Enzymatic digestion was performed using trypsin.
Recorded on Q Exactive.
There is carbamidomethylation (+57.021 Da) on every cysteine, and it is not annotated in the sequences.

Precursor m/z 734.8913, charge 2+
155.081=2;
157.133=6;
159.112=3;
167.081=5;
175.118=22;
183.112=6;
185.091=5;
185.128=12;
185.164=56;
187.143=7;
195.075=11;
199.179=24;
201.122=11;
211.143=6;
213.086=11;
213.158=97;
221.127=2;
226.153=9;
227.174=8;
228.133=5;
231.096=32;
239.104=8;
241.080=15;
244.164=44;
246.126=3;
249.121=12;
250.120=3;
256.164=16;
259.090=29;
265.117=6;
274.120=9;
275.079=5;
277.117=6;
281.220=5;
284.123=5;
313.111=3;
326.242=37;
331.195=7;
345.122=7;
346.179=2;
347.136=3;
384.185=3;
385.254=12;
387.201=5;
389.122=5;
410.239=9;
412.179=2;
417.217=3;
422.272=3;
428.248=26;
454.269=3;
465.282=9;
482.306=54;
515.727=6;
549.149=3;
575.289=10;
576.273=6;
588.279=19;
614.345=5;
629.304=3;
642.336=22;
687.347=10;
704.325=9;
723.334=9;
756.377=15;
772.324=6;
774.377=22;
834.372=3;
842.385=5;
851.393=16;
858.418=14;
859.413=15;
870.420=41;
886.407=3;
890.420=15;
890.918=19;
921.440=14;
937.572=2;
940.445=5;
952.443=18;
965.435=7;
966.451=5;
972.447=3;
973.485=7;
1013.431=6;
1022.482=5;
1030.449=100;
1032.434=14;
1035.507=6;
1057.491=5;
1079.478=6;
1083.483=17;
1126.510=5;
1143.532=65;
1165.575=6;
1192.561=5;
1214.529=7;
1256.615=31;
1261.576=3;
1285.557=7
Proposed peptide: LVIICNNCPPLR
Confidence: almost certain
Mods: only the fixed ones
Molecular formula: C63H109N19O17S2
Theoretical neutral mass: 1467.7690 Da
Precursor error: -0.7 ppm
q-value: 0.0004
Neutral mass: 1467.768 Da
Order taken from the database: L1-V2, P10-L11
Identified fragments: {"1030.449": "y8", "213.158": "b2", "1143.532": "y9", "185.164": "a2", "482.306": "y4", "870.420": "y7", "326.242": "b3", "1256.615": "y10", "199.179": "int(II-CO)", "642.336": "y5", "175.118": "y1", "756.377": "y6", "385.254": "y3", "465.282": "y4-NH3", "274.120": "int(IC)", "227.174": "int(II)", "515.727": "y8 2+", "1013.431": "y8-NH3", "211.143": "int(PL)", "389.122": "int(CNN)", "387.201": "int(IIC)", "275.079": "int(CN)", "1126.510": "y9-NH3", "246.126": "int(IC-CO)", "549.149": "int(CNNC)"}